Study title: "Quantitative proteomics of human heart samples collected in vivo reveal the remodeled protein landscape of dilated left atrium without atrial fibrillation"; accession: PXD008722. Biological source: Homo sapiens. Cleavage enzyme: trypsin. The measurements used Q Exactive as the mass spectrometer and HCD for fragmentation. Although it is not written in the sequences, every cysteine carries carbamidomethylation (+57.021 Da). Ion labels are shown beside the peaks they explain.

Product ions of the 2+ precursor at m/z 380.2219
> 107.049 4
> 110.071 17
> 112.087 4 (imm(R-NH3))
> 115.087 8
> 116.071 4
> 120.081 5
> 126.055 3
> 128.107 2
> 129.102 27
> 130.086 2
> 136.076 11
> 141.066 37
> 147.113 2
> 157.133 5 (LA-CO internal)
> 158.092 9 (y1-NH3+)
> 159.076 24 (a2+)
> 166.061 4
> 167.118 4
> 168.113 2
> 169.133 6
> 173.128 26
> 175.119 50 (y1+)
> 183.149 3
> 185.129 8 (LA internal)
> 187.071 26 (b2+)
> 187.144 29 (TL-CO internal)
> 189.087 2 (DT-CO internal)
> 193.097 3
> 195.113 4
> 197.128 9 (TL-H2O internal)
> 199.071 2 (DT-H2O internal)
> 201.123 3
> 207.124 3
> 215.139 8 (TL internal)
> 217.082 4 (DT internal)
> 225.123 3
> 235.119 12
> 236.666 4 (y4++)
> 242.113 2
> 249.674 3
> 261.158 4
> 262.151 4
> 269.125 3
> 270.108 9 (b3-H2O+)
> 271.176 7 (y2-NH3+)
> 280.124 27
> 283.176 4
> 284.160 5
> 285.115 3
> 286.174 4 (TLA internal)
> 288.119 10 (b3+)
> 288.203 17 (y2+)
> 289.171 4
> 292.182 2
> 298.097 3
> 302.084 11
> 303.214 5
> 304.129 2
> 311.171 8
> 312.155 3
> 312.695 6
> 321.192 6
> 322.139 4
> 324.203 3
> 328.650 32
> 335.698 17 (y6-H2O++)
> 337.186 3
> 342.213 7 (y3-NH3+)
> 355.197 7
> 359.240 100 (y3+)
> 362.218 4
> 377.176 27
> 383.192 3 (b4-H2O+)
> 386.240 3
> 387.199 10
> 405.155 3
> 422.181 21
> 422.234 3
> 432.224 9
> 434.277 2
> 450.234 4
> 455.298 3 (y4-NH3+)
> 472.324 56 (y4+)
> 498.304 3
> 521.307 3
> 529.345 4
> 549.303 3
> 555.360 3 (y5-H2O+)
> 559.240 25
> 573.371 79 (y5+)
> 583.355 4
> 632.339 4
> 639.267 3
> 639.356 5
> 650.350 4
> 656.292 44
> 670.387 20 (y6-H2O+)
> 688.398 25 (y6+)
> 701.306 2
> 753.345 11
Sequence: ADTLALR (confidence 99%)
Share of listed intensity explained: 50%
Cleavages seen: 6 of 6
Taxon: Homo sapiens
Precursor neutral mass: 758.429 Da
Order taken from the database: none
Another precursor seems to contribute: SIKGYTLPPHCSR (4+, m/z 379.70): 201.12 (b2+); 262.15 (y2+); 386.24 (b4+); 422.18 (y3+); 549.30 (b5+); 559.24 (y4+); 650.35 (b6+); 656.29 (y5+); 753.35 (y6+)